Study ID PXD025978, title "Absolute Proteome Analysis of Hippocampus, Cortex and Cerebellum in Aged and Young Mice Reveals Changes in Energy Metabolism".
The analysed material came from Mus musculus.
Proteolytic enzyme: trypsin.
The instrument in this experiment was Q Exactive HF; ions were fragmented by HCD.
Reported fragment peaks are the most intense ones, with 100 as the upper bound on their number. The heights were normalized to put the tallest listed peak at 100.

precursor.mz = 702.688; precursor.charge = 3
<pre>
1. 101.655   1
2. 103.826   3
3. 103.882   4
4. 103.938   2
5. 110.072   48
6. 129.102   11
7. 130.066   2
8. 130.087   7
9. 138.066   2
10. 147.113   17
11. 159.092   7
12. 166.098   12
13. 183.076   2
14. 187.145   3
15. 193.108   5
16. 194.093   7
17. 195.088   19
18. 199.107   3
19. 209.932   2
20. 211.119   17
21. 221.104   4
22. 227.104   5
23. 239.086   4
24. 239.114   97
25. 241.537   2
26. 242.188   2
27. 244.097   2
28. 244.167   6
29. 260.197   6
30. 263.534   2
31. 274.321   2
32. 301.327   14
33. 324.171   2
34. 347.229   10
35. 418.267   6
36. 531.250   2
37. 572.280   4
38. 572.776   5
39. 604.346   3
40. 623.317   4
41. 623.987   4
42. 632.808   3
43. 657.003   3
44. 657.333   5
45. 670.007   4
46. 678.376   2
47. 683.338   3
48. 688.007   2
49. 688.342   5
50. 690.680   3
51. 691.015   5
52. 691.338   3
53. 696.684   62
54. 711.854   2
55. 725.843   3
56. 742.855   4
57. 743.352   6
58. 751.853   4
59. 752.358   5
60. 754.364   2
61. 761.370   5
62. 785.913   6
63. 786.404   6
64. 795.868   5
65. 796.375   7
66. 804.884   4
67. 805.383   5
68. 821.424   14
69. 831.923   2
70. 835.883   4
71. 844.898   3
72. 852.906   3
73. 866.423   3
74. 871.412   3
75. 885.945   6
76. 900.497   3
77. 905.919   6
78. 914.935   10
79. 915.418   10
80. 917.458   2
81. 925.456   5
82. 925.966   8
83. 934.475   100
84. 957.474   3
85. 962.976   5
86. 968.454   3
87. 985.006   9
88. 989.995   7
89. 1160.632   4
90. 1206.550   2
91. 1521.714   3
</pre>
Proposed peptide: HTPEAGGSGQRQPAGAWASIK
Posterior probability: 0.99
Intensity explained: 69% | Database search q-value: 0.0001 | Protein's organism: Mus musculus | Neutral mass: 2105.042 Da
Peak assignments: immonium H at 110.072, y1-H2O at 129.102, y1-NH3 at 130.087, y1 at 147.113, immonium W at 159.092, int. TP at 199.107, a2 at 211.119, b2-H2O at 221.104, int. PE at 227.104, b2 at 239.114, y2-H2O at 242.188, y2 at 260.197, y3 at 347.229, y4 at 418.267, y5 at 604.346, y19^3 at 623.317, y20^3 at 657.003, y20^3 isotope at 657.333, prec-H2O^3 at 696.684, b16-H2O^2 at 742.855, b16-NH3^2 at 743.352, b16^2 at 751.853, b16^2 isotope at 752.358, y16^2 at 785.913, y17^2 at 821.424, b17^2 at 844.898, b18-H2O^2 at 871.412, y18^2 at 885.945, y9 at 900.497, b19-H2O^2 at 914.935, b19-NH3^2 at 915.418, y19-NH3^2 at 925.966, y19^2 at 934.475, y20^2 at 985.006, b12 at 1206.550